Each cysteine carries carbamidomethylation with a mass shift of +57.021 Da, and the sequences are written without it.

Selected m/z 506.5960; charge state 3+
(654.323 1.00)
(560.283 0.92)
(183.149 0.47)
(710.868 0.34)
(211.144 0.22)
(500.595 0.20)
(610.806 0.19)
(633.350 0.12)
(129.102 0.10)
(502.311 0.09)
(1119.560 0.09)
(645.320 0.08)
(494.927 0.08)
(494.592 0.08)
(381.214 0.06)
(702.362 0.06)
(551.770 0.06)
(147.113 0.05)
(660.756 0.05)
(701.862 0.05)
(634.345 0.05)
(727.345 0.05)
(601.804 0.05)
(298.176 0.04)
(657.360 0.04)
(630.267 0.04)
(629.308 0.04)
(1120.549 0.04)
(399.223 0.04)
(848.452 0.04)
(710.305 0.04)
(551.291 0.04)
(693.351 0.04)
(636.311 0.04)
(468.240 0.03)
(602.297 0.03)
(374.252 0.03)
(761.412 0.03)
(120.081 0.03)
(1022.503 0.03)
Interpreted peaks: 129.102 y1-H2O; 147.113 y1; 183.149 a2; 211.144 b2; 298.176 b3; 374.252 y3; 399.223 b4; 468.240 y8^2+; 500.595 parent-H2O^3+; 502.311 y4; 551.770 y10-NH3^2+; 560.283 y10^2+; 601.804 y11-H2O^2+; 602.297 y11-NH3^2+; 610.806 y11^2+; 633.350 y5; 645.320 y12-H2O^2+; 654.323 y12^2+; 701.862 y13-H2O^2+; 702.362 y13-H2O^2+ isotope; 710.868 y13^2+; 761.412 y6; 1022.503 y9; 1119.560 y10
Suggested sequence: PLSTPSSSQMQARK
Probability: 0.99
Mods: none; Matched intensity: 85%; Precursor neutral mass: 1516.766 Da; Residues whose order the peaks leave open: A12-R13

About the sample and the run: Recorded for this sample: run type: standard. Peptide fragmentation: HCD. These are synthetic peptides, not a digest.